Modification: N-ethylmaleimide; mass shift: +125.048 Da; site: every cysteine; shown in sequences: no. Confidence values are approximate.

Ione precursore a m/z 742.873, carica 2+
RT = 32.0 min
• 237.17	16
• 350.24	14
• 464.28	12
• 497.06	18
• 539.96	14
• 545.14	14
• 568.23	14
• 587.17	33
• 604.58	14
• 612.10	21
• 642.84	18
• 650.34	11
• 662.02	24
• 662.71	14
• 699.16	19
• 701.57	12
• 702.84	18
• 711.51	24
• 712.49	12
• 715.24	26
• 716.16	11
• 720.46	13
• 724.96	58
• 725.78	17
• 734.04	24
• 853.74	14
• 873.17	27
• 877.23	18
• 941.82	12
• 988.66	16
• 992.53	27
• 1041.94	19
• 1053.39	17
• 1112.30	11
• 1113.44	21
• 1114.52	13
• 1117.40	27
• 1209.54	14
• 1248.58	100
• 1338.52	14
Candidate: HVMEN(deam)GTVALGVEK (0.95)
Elemental formula: C63H105N17O22S
Monoisotopic mass: 1483.7341 Da
Explained intensity: 40%
Backbone bonds with an ion: 9 of 13
Neutral mass: 1483.731 Da
Order not fixed by the main ion series: H1-V2, G6-T7, V8-A9, G11-V12
Identified fragments:
1248.58 → y12
1117.40 → y11
873.17 → y9
715.24 → y7
734.04 → p-H2O++
612.10 → b5
497.06 → b4
1053.39 → b10
237.17 → b2
1338.52 → b13
545.14 → y5
1209.54 → b12
716.16 → y7 13C

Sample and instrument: The peptides come from proteins digested with trypsin. Run on Orbitrap Fusion Lumos, fragmented with CID. Expect fragment mass errors of up to 0.5 m/z.